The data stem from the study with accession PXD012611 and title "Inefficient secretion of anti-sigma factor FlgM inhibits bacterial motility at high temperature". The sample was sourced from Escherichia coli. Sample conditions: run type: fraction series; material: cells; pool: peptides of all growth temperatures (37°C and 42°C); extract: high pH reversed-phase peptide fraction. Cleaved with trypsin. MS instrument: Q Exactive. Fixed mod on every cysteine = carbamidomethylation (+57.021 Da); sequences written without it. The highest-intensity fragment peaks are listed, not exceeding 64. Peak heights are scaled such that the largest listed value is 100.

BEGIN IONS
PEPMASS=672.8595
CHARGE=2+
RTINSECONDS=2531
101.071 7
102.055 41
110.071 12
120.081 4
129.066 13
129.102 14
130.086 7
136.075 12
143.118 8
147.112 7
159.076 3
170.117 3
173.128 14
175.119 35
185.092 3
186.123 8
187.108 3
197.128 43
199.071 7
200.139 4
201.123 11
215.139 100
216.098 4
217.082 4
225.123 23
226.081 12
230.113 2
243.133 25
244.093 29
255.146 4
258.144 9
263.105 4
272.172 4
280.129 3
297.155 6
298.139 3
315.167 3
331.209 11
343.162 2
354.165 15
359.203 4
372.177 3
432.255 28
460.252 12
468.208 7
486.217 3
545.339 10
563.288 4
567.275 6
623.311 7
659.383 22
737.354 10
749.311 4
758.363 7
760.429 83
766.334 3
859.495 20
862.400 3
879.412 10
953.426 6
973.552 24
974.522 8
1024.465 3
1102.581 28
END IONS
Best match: EIENVTNITGVR
Posterior probability: 0.99
PTMs: none
Molecular formula: C56H97N17O21
Cleavages seen: 9 of 11
Protein match: Sulfur carrier protein FdhD (fdhD, Q8X8B5)
Location: 8-19
Species: Escherichia coli
Order taken from the database: E1-I2, G10-V11
Peak identities: 102.055 [a1] | 159.076 [internal-TG] | 173.128 [internal-VT-CO] | 175.119 [y1] | 201.123 [internal-VT] | 215.139 [a2] | 216.098 [internal-TN] | 225.123 [b2-H2O] | 226.081 [internal-EN-H2O] | 243.133 [b2] | 244.093 [internal-EN] | 258.144 [internal-TGV] | 297.155 [internal-NVT-H2O] | 315.167 [internal-NVT] | 331.209 [y3] | 343.162 [internal-ENV] | 354.165 [b3-H2O] | 372.177 [b3] | 432.255 [y4] | 468.208 [b4-H2O] | 486.217 [b4] | 545.339 [y5] | 567.275 [b5-H2O] | 659.383 [y6] | 760.429 [y7] | 859.495 [y8] | 1102.581 [y10]
Likely also present: QEEHIELIASENYTSPR (3+), giving 272.172 [y2] | 359.203 [y3] | 460.252 [y4] | 623.311 [y5] | 737.354 [y6] | 766.334 [b6] | 953.426 [y8] | 1024.465 [y9]